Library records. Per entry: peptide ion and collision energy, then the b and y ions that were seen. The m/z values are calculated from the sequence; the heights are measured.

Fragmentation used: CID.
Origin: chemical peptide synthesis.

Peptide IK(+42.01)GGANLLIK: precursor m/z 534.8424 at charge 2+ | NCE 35
260.197	20 [y2]
284.197	250 [b2]
341.218	30 [b3]
373.281	20 [y3]
405.248	10 [b8^2]
478.300	320 [y9^2]
600.408	20 [y5]
671.445	10 [y6]
696.404	20 [b7]
728.466	60 [y7]
785.488	1000 [y8]
809.488	30 [b8]
922.572	30 [b9]
955.594	40 [y9]

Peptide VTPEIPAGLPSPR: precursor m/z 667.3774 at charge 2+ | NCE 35
456.257	40 [y4]
540.303	110 [b5]
567.319	1000 [y11^2]
617.843	20 [y12^2]
794.452	280 [y8]
878.498	30 [b9]
907.536	20 [y9]
1133.631	30 [y11]

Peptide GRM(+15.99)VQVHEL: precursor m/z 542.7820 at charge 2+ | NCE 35
249.140	20 [y4^2]
362.703	10 [y6^2]
398.203	340 [y3]
412.713	470 [b7^2]
460.234	20 [b4]
477.235	1000 [b8^2]
497.272	60 [y4]
588.292	70 [b5]
687.361	230 [b6]
824.420	100 [b7]